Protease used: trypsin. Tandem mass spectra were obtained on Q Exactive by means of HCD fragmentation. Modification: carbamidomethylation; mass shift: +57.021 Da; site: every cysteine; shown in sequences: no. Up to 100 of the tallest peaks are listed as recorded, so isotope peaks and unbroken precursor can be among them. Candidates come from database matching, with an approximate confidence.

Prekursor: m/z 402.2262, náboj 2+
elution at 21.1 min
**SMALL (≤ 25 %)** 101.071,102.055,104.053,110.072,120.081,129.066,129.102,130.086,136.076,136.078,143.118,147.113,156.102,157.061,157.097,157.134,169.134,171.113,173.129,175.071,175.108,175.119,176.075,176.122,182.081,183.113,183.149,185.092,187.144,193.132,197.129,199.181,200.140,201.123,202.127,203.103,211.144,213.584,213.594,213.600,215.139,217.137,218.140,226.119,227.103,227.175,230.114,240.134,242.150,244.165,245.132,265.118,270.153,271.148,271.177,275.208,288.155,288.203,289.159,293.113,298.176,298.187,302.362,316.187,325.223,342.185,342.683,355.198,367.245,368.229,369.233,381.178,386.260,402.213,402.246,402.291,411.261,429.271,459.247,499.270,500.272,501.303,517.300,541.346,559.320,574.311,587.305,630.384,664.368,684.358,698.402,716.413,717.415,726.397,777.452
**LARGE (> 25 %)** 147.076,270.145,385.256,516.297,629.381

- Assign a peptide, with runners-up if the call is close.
  SSIMPIR
How sure: almost certain, 99%
Not ruled out: nothing close

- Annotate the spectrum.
  y1: 175.119
y2: 288.203
y3: 385.256
y4: 516.297
y5: 629.381
y6: 716.413
b2: 175.071
b3: 288.155
y2-NH3: 271.177
y3-H2O: 367.245
y3-NH3: 368.229
y4-NH3: 499.270
y6-H2O: 698.402
b2-H2O: 157.061
b3-H2O: 270.145
a2: 147.076
internal SI-CO: 173.129
internal SI-H2O: 183.113
internal PI-CO: 183.149
internal SI: 201.123
internal PI: 211.144
internal IM-CO: 217.137
internal IM: 245.132
internal IMP: 342.185
immonium M: 104.053
b2 iso1: 176.075
y1 iso1: 176.122
internal SI iso1: 202.127
internal IM-CO iso1: 218.140
b3-H2O iso1: 271.148
b3 iso1: 289.159
y3-NH3 iso1: 369.233
y3 iso1: 386.260
y4-NH3 iso1: 500.272
y4 iso1: 517.300
y5 iso1: 630.384
y6 iso1: 717.415